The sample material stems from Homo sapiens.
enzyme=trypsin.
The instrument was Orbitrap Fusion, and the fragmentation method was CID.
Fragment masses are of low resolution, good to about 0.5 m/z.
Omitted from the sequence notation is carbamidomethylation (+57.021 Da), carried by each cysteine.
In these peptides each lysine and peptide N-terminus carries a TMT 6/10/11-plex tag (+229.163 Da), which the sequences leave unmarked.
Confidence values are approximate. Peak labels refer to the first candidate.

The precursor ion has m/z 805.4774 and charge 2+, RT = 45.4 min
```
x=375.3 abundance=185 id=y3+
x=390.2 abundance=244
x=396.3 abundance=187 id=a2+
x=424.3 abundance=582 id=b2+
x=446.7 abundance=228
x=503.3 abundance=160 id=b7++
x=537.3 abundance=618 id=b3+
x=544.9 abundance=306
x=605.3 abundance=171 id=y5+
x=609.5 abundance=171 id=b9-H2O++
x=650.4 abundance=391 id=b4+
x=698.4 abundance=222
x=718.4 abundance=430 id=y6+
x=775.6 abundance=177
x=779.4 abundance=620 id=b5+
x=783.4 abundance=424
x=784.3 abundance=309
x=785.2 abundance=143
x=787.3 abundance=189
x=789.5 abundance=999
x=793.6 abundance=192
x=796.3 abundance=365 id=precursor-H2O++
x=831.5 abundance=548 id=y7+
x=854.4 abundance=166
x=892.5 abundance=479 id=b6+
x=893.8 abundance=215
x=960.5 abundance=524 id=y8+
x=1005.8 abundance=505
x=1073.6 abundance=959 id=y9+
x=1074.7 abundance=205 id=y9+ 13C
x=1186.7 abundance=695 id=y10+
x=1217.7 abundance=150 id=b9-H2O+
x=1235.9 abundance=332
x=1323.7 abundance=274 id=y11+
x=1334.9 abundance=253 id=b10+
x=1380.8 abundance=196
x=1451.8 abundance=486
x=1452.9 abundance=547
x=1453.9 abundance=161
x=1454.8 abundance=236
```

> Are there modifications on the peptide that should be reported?
Modifications to report: none.

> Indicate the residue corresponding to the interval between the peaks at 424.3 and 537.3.
They sit 113.0 apart, and that matches leucine or isoleucine (L/I) (residue mass 113.1).

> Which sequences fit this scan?
GHILELLTEVTR
Assignment confidence: 99%

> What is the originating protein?
Caspase-14 (CASP14, P31944), residues 200 to 211.

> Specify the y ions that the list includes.
y3, y5, y6, y7, y8, y9, y10 and y11.

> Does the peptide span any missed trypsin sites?
None.